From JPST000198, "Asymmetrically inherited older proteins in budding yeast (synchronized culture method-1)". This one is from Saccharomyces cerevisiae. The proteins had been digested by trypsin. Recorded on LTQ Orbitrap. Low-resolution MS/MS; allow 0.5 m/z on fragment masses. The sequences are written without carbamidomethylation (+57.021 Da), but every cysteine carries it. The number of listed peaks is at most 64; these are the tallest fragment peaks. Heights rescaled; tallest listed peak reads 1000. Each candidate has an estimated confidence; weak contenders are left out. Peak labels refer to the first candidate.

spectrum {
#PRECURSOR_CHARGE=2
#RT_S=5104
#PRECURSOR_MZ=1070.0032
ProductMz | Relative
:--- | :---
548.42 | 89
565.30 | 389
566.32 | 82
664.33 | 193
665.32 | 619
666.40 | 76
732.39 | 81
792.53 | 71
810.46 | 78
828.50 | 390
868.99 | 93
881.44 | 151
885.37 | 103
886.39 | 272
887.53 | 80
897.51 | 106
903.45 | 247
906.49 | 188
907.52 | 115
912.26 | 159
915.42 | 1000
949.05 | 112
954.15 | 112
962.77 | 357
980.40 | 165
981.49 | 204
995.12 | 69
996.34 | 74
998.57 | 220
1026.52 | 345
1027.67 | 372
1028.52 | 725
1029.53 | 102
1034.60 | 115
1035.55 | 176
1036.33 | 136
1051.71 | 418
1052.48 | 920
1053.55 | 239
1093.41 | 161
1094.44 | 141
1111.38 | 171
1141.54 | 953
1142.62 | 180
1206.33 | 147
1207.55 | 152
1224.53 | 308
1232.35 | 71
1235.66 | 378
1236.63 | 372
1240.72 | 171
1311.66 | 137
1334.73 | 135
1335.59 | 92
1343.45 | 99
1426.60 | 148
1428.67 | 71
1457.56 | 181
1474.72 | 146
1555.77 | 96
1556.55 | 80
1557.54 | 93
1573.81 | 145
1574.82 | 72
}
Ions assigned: 665.32 y6 | 915.42 y8 | 1028.52 y9 | 1141.54 y10 | 1240.72 y11 | 1311.66 y12 | 1426.60 y13 | 949.05 y17++ | 998.57 b9 | 1474.72 b13 | 881.44 b8-H2O | 981.49 b9-NH3 | 828.50 b7 or y7 | 666.40 y6 M+1 | 1029.53 y9 M+1 | 1142.62 y10 M+1
Peptide: ELLDNQDAVILSYGCTGDR (0.99)
Modifications: only the fixed ones
Monoisotopic mass: 2137.9950 Da
Precursor mass error: -1.5 ppm
Matched intensity: 38%
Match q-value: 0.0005
Protein: Probable NADPH:adrenodoxin oxidoreductase, mitochondrial (ARH1, P48360)
Location: 108-126
Observed mass: 2137.992 Da
Stretches of unproven order: E1-L2, L3-Q6, S12-Y13, G14-R19